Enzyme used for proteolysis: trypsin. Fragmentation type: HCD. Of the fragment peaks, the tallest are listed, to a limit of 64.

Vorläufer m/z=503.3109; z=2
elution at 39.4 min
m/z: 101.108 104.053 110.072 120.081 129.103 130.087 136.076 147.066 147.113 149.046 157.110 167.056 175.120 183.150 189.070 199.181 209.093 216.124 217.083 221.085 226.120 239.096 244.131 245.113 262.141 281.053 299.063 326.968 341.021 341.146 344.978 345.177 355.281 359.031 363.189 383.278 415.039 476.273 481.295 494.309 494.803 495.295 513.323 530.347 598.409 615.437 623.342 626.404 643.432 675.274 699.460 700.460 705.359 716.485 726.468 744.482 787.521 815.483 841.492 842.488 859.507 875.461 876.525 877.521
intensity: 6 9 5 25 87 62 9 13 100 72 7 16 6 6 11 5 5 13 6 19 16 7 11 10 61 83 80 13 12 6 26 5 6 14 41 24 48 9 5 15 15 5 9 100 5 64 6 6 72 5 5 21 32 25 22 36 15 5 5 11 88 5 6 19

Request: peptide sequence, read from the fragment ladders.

The precursor, m/z 503.3109 with charge state 2+, has neutral mass 1004.607 Da.

For the y series, read from the C-terminus and start from water plus a proton (19.018):
y1 147.113: +128.095 = K
y2 262.141: +115.028 = D
y3 363.189: +101.048 = T
y4 476.273: +113.084 = L/I
y5 623.342: +147.069 = F
Remaining mass between the last y ion and MH+: 382.27 = unidentified residues

The b series is read from the N-terminus and starts from a proton (1.007):
b 383.278: +382.271 = unidentified residues
b 530.347: +147.069 = F
b 643.432: +113.085 = L/I
b 744.482: +101.050 = T
b 859.507: +115.025 = D
MH+ - H2O - last b ion: 128.10 = K

What the steps support is {382.271}FLTDK; they leave the rest open. Leu and Ile weigh the same, so both are written L.

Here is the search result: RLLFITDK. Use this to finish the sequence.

- RLL: calculated 382.269, observed 382.271
Its calculated mass is 1004.602 Da, and the precursor gives 1004.607.

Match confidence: 0.99
Annotated peaks:
immonium K: 101.11
immonium F: 120.08
y1-H2O: 129.10
y1-NH3: 130.09
y1: 147.11
internal TD: 217.08
y2-H2O: 244.13
y2-NH3: 245.11
y2: 262.14
y3-H2O: 345.18
a3: 355.28
y3: 363.19
b3: 383.28
y4: 476.27
prec-H2O(2+): 494.31
b4-NH3: 513.32
b4: 530.35
a5: 615.44
y5: 623.34
b5-NH3: 626.40
b5: 643.43
a6: 716.49
b6-H2O: 726.47
b6: 744.48
b7-H2O: 841.49
b7-NH3: 842.49
b7: 859.51